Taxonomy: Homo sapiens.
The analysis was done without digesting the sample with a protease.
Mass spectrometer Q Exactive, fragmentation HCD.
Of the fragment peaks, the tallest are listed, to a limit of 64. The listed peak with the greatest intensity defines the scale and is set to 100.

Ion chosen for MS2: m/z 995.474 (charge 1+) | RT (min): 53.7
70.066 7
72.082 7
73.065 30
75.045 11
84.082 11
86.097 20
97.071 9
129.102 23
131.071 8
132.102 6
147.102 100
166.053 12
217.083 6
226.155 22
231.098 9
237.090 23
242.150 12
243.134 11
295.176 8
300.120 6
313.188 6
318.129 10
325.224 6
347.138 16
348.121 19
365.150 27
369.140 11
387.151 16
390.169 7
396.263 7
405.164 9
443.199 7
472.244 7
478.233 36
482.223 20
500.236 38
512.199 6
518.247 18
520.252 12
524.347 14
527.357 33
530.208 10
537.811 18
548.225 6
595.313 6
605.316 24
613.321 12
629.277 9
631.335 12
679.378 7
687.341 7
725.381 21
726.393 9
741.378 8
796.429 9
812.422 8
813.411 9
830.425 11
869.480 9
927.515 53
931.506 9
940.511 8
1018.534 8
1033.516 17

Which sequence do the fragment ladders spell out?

The uncharged mass of the precursor at m/z 995.474 (1+) is 994.467 Da.

Here is the y series, read from the C-terminus and starting from water plus a proton (19.018):
y1 166.053: +147.035 = M(+15.99)
y2 237.090: +71.037 = A
y3 365.150: +128.060 = Q
y4 478.233: +113.083 = L/I
MH+ exceeds the last y ion by 517.24, corresponding to a stretch of undetermined residues

The b ions, taken from the N-terminus, build up from a proton (1.007):
b2 217.083: +216.076 = a gap that could be C + L/I, or D + T, or E + S
b3 318.129: +101.046 = T
b4 405.164: +87.035 = S
b5 518.247: +113.083 = L/I
b6 631.335: +113.088 = L/I
b8 830.425: +199.090 = a gap that could be A + Q
The last b ion falls 147.04 short of MH+ minus water, which corresponds to M(+15.99)

Combined: <gap 216.076>TSLLQAM(ox). These steps give only the mass of each gap. Each L may be isoleucine.

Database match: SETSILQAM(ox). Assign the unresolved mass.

216.076: SE, 216.075 by calculation
Calculated mass 994.464 Da; observed 994.467 Da.

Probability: 0.99
Assignments: 86.097 imm(L/I) | 166.053 y1 | 217.083 b2 | 237.090 y2 | 313.188 int(LQA) | 318.129 b3 | 347.138 y3-H2O | 365.150 y3 | 387.151 b4-H2O | 405.164 b4 | 478.233 y4 | 500.236 b5-H2O | 518.247 b5 | 613.321 b6-H2O | 631.335 b6 | 741.378 b7-H2O | 812.422 b8-H2O | 813.411 b8-NH3 | 830.425 b8